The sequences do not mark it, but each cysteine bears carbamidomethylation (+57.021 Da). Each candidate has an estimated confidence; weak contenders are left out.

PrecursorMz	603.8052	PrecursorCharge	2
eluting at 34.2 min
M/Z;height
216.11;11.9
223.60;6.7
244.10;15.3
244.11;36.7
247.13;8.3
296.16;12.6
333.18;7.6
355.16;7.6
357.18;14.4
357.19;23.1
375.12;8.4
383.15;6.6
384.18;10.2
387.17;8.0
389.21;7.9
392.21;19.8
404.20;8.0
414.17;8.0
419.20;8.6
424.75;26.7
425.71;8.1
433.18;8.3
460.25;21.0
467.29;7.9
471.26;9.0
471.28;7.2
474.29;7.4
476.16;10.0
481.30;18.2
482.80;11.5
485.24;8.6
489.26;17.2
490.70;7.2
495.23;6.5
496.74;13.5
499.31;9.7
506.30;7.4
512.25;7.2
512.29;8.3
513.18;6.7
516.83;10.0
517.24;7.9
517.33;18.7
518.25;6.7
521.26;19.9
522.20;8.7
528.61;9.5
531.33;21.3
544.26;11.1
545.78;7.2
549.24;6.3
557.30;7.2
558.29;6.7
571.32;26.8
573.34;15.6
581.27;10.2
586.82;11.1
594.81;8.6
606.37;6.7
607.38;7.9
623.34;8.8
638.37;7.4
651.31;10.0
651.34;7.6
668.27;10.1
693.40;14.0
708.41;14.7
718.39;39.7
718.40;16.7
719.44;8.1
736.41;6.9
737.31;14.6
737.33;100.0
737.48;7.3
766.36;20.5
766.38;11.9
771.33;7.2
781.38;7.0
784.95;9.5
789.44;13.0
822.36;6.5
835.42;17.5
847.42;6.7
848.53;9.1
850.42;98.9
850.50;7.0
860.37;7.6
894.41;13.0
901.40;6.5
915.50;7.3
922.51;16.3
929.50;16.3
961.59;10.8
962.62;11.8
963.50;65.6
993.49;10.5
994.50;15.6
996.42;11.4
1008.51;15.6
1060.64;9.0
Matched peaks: 392.21: y(4), 521.26: y(5) +E, 737.33: y(7) +SE, 850.42: y(8) +L, 425.71: y(8)++, 963.50: y(9) +L, 244.11: b(2) +GW, 357.19: b(3) +L, 557.30: b(5) +LS, 216.11: a(2)
Proposed peptide: GWLLSEESSAK
Confidence: very strong
Theoretical neutral mass: 1205.5928 Da
Precursor error: +2.5 ppm
Bonds covered: 6 of 10
Protein match: Uncharacterized protein (CCNA_00259, A0A0H3C362)
Precursor neutral mass: 1205.596 Da

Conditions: The biological source of the sample is Caulobacter vibrioides NA1000. Periplasmic/OM extraction with Zwittergent, FASP digestion with trypsin or trypsin/Glu-C, nanoElute C18 column, timsTOF Pro PASEF, Mascot search. Protease: trypsin. Instrument | timsTOF Pro.